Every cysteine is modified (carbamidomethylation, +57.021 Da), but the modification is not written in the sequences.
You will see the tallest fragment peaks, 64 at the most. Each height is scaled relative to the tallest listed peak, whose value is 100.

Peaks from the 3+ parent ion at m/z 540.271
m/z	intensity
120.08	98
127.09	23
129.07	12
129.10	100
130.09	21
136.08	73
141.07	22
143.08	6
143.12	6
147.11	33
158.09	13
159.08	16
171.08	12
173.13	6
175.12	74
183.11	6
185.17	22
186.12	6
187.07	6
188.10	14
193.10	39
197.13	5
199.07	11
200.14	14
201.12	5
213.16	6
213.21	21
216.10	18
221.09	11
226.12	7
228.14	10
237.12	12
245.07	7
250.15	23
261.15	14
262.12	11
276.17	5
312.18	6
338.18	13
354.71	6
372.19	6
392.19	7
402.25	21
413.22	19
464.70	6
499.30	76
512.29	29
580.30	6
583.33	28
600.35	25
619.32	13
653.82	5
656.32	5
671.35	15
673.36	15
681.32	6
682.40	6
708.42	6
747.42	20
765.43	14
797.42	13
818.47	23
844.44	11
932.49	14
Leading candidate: ADFNVM[Oxidation]KDVAVHTR (prob. 99%)
PTMs: oxidation on M6 | Formula: C69H111N21O22S | Monoisotopic mass: 1617.7933 Da | Protein: Piwi (DPMN_150059, A0A9D4J1P3) | Taxon: Dreissena polymorpha
Annotation:
120.08	imm F
175.12	y(1)
512.29	y(4)
583.33	y(5)
413.22	y(3)
159.08	a(2)
338.18	internal VHT
158.09	y(1)-17
797.42	y(7)
682.40	y(6)
187.07	b(2)
276.17	y(2)

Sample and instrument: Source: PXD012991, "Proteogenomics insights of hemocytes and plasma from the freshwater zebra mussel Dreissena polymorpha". Sample source (organism): Dreissena polymorpha. Proteins were subjected to digestion with trypsin. Which instrument? Q Exactive.